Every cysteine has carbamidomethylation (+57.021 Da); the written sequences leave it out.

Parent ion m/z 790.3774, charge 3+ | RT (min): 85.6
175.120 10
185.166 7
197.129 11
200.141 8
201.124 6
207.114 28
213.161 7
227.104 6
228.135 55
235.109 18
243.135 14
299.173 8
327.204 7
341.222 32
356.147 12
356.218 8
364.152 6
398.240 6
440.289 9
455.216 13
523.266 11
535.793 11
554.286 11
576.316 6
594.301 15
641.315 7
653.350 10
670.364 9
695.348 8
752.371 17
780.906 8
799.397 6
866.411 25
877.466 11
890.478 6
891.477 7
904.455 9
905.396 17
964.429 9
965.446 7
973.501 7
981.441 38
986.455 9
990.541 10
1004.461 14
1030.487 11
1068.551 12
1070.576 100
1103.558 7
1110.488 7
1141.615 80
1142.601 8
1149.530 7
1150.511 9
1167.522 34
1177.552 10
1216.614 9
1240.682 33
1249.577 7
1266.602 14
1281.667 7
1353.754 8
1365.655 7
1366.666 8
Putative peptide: SFESPEEVVVVWDNGTAANYR [near certain, 99%]
Modifications: none
Formula: C105H153N27O36
Calculated monoisotopic mass: 2368.0972 Da
Mass error: +5.6 ppm
Bonds covered: 13 of 20
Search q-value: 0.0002
Organism: Homo sapiens
Precursor neutral mass: 2368.110 Da
Fragment matches: 175.120 (y1), 207.114 (a2), 235.109 (b2), 356.147 (internal PEE), 364.152 (b3), 455.216 (internal PEEV), 523.266 (y4), 554.286 (internal PEEVV), 594.301 (y5), 653.350 (internal PEEVVV), 695.348 (y6), 752.371 (y7), 866.411 (y8), 905.396 (b8), 981.441 (y9), 986.455 (b9-H2O), 1004.461 (b9), 1167.522 (y10), 1266.602 (y11), 1365.655 (y12), 1366.666 (y12 iso1)

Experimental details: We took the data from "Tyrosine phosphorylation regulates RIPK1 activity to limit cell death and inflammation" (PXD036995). Organism(s): Homo sapiens. Experimental condition: strain: HEK293T; material: cells; genotype: overexpression of Flag-tagged human RIPK1; treatment: anti-Flag pull-down of Flag-RIPK1; extract: anti-Flag immunoprecipitate, in-gel tryptic digest. Enzymatic digestion was performed using trypsin. Spectra were acquired by HCD fragmentation; the instrument was Orbitrap Fusion.